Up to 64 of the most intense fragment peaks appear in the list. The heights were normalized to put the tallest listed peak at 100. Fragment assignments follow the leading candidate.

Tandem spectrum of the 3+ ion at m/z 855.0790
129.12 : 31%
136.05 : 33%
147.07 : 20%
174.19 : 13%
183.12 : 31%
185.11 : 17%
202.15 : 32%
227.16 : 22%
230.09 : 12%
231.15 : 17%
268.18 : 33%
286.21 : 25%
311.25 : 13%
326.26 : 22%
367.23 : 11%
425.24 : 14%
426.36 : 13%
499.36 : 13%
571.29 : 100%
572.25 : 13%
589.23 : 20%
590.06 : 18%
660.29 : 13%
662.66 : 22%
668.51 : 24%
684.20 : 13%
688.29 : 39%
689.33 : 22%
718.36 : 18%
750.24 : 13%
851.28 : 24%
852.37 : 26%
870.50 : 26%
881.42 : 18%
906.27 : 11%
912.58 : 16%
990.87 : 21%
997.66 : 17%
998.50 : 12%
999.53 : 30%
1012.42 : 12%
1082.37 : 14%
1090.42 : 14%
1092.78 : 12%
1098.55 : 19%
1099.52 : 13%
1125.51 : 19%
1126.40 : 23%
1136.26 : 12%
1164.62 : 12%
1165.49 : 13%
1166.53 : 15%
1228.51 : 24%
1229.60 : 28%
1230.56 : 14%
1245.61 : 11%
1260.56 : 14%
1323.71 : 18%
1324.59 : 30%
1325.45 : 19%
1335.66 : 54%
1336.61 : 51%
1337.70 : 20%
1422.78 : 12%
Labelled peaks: 571.29 b5-H2O | 1335.66 y11 | 1336.61 y11+i | 688.29 b6 | 136.05 imm(Y) | 129.12 a1 or y1-H2O | 668.51 y11^2 | 1228.51 b10 | 851.28 b7 | 689.33 b6+i | 147.07 y1 | 589.23 b5 | 1125.51 y9 | 881.42 y7 | 718.36 y6 | 1166.53 y19-H2O^2 | 1082.37 b9-NH3
Candidate: RGFEVVYM(+15.99)TEPIDEYCVQQLK (99%)
Modified residues: oxidation on M8; Monoisotopic mass: 2562.2134 Da; Precursor mass error: +0.7 ppm; Share of listed intensity explained: 39%; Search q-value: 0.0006; Measured neutral mass: 2562.215 Da

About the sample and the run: Organism: Xenopus laevis. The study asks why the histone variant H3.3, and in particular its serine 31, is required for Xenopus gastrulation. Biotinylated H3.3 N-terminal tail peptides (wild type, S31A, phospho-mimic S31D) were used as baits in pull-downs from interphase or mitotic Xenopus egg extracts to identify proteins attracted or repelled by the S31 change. Proteins were cut into peptides with trypsin. Fragmentation was carried out by HCD, with Orbitrap Fusion as the instrument. MS2 resolution: low (0.5 m/z tolerance).